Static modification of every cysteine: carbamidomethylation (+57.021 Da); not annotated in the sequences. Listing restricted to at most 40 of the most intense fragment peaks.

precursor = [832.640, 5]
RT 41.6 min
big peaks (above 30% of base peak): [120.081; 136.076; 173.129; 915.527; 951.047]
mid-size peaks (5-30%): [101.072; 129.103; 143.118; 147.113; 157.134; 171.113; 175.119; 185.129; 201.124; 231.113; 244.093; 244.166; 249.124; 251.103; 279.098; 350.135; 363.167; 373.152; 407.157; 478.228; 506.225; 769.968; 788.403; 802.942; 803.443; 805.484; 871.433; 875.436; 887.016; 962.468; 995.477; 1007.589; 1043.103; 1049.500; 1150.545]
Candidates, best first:
1) AGDFLEANYMNLQRSYTVAIAGYALAQMGRLKGPLLNK selected as M+1 (0.70)
2) AGDFLEAN[Deamidated]YMNLQRSYTVAIAGYALAQMGRLKGPLLNK (0.10)
3) AGDFLEANYMN[Deamidated]LQRSYTVAIAGYALAQMGRLKGPLLNK (0.10)
Annotation, taking the likeliest candidate:
a2+	101.072
F immonium	120.081
y1-H2O+	129.103
Y immonium	136.076
VA-CO internal	143.118
y1+	147.113
AI-CO internal	157.134
VA internal	171.113
TV-CO internal	173.129
AI internal	185.129
TV internal	201.124
b3+	244.093
y4++	244.166
SY internal	251.103
AGYA internal	363.167
b4-H2O+	373.152
y14++	769.968
y15++	805.484
y16++	887.016
y17++	915.527
y18++	951.047
y19++	1007.589
y20++	1043.103

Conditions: This one is from Homo sapiens. Recorded for this sample: material: blood plasma; clinical group: obesity; extract: undepleted plasma digest. Protein digestion was performed with trypsin. Fragment ions were generated by HCD.